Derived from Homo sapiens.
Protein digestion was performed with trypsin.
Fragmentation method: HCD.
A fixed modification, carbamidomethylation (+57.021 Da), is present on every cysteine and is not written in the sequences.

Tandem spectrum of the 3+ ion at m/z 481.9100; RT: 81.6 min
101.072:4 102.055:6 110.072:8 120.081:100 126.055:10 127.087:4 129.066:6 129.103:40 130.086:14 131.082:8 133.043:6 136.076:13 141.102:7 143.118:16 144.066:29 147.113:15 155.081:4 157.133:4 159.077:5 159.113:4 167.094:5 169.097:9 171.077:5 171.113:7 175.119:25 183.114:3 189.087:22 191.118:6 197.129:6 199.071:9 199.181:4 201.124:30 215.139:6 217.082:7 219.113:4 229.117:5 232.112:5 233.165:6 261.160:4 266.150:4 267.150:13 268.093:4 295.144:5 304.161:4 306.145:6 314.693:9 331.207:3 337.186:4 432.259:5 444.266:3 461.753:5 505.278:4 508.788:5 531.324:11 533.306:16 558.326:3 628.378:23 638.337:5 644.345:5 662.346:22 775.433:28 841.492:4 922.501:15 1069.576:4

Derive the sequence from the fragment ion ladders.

At charge 3+, a precursor m/z of 481.9100 gives a neutral mass of 1442.708 Da.

y ions in order from the C-terminus, measured from water plus a proton (19.018):
y1 175.119: +156.101 = R
y2 304.161: +129.042 = E
y3 432.259: +128.098 = K
y4 533.306: +101.047 = T
y5 662.346: +129.040 = E
y6 775.433: +113.087 = L/I
y7 922.501: +147.068 = F
y8 1069.576: +147.075 = F
Remaining mass between the last y ion and MH+: 374.14 = an unassigned stretch

Reading, N- to C-terminus: [gap 374.14]FFLETKER (unresolved stretches are given as masses). Mass does not tell L from I, so L stands for either.

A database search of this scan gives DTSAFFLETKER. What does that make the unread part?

374.14 = DTSA (calculated 374.144)
Whole peptide: calculated 1442.704 Da, measured 1442.708.

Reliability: confident, 99%
Fragment annotation: 102.055 is imm. E, 120.081 is imm. F, 175.119 is y1, 189.087 is a2, 199.071 is b2-H2O, 217.082 is b2, 304.161 is y2, 306.145 is int(SAF), 432.259 is y3, 461.753 is y7++, 533.306 is y4, 662.346 is y5, 775.433 is y6, 922.501 is y7, 1069.576 is y8